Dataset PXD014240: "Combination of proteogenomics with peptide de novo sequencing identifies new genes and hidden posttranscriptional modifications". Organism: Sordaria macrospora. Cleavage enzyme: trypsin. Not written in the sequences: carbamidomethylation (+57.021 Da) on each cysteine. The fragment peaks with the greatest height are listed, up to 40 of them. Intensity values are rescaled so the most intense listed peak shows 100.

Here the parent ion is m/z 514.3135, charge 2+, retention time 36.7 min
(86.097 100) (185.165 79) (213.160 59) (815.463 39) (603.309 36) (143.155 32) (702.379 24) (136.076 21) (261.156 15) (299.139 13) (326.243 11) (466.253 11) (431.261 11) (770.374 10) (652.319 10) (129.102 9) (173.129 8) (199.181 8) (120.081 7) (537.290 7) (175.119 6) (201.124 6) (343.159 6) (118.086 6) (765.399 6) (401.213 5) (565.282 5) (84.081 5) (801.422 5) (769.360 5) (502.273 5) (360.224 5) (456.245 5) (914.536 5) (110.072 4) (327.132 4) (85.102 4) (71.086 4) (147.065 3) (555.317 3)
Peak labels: 261.156: y2 +NK, 360.224: y3 +V, 431.261: y4 +A, 603.309: y6 +GD, 702.379: y7 +V, 815.463: y8 +L, 914.536: y9 +V, 213.160: b2 +IV, 326.243: b3 +L, 129.102: y1-H2O, 185.165: a2, 343.159: VGDA internal, 84.081: immonium K-NH3, 86.097: immonium L/I
Call: IVLVGDAVNK (prob. 0.99)
Elemental formula: C46H82N12O14
Calculated mass: 1026.6073 Da
Error: +5.0 ppm
Explained intensity: 67%
Backbone bonds with an ion: 7 of 9
Source protein: FAD-binding domain-containing protein (SMACR_05041, A0A8S8ZRI6)
Taxon: Sordaria macrospora
Measured neutral mass: 1026.612 Da